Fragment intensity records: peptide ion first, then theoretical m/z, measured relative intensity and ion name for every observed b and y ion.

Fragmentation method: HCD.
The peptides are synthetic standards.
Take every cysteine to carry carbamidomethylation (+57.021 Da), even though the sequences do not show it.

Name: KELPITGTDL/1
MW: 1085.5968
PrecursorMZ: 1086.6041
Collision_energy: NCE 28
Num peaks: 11
371.229 10 b3+
468.282 7 b4+
506.246 17 y5+
581.366 37 b5+
682.413 21 b6+
716.383 100 y7+
739.435 12 b7+
829.467 24 y8+
840.483 15 b8+
955.509 29 b9+
958.509 2 y9+

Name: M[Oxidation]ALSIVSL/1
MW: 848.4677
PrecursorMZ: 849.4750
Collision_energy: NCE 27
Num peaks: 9
219.080 43 b2+
219.134 4 y2+
318.202 6 y3+
332.164 100 b3+
419.196 52 b4+
431.286 1 y4+
532.280 37 b5+
631.348 38 b6+
718.380 8 b7+

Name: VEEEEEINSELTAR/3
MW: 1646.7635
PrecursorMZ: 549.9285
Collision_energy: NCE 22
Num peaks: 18
175.119 10 y1+
229.118 63 b2+
338.685 10 y6++
347.204 13 y3+
358.161 13 b3+
395.706 20 y7++
452.248 7 y8++
460.288 80 y4+
487.203 13 b4+
589.330 30 y5+
616.246 23 b5+
676.362 60 y6+
710.334 20 y12++
745.289 100 b6+
790.405 63 y7+
858.373 37 b7+
972.416 13 b8+
1059.448 7 b9+

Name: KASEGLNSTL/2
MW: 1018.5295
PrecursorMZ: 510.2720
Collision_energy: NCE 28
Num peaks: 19
132.102 91 y1+
200.139 7 b2+
233.150 69 y2+
287.171 8 b3+
293.663 4 b6++
320.182 10 y3+
350.685 12 b7++
394.201 27 b8++
416.214 21 b4+
434.225 8 y4+
444.725 4 b9++
473.235 12 b5+
586.320 61 b6+
604.330 4 y6+
700.362 64 b7+
733.373 1 y7+
787.394 76 b8+
820.405 1 y8+
888.442 100 b9+